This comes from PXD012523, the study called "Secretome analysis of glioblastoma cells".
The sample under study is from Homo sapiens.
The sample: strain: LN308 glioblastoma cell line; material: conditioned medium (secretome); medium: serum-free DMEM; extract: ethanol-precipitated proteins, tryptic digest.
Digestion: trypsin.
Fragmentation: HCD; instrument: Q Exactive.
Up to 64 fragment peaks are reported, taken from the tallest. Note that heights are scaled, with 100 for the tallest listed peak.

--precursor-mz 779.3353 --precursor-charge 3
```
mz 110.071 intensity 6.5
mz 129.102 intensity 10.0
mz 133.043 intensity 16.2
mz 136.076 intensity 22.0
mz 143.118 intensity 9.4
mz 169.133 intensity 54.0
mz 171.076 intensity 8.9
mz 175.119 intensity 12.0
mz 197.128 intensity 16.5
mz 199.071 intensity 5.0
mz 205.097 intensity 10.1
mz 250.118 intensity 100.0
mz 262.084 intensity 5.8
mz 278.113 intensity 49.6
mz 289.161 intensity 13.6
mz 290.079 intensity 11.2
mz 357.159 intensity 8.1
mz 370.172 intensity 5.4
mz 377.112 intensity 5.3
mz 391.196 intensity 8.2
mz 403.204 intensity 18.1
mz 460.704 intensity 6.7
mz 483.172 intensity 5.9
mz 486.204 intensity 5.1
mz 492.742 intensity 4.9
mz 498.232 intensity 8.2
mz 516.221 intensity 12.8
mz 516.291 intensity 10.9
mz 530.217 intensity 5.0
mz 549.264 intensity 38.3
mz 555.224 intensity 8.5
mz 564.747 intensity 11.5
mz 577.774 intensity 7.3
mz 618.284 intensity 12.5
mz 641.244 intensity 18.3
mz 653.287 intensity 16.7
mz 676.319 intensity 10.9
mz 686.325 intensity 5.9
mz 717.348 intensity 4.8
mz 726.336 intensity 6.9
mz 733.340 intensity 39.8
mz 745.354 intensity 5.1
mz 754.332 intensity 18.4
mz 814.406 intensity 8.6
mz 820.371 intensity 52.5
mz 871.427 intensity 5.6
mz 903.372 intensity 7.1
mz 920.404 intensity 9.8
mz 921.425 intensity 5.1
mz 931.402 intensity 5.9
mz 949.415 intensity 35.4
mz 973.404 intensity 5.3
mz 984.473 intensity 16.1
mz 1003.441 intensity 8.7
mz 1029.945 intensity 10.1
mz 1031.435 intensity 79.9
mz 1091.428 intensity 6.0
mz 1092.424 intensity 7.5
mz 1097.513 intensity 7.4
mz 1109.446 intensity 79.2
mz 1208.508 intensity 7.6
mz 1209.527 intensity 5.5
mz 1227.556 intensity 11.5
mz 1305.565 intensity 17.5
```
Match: [Carbamidomethyl]-GYIGTHC[Carbamidomethyl]GQPVC[Carbamidomethyl]ESGC[Carbamidomethyl]LNGGR (70%) / other (30%)
Observed mass: 2334.984 Da
Peak labels:
175.12: y1
289.16: y3
403.20: y4
516.29: y5
676.32: y6
733.34: y7
820.37: y8
949.42: y9
1109.45: y10
555.22: y10++
1208.51: y11
1305.57: y12
653.29: y12++
973.40: y18++
1029.95: y19++
278.11: b2
391.20: b3
549.26: b5
686.33: b6
903.37: b8
1031.44: b9
516.22: b9++
564.75: b10++
1227.56: b11
931.40: y9-H2O
1091.43: y10-H2O
1092.42: y10-NH3
250.12: a2
1003.44: a9
169.13: internal PV-CO
197.13: internal PV
262.08: internal C[Carbamidomethyl]E-CO
290.08: internal C[Carbamidomethyl]E
357.16: internal PVC[Carbamidomethyl]
377.11: internal C[Carbamidomethyl]ES
483.17: internal HC[Carbamidomethyl]GQ
486.20: internal PVC[Carbamidomethyl]E
110.07: H immonium
133.04: C(cam) immonium
136.08: Y immonium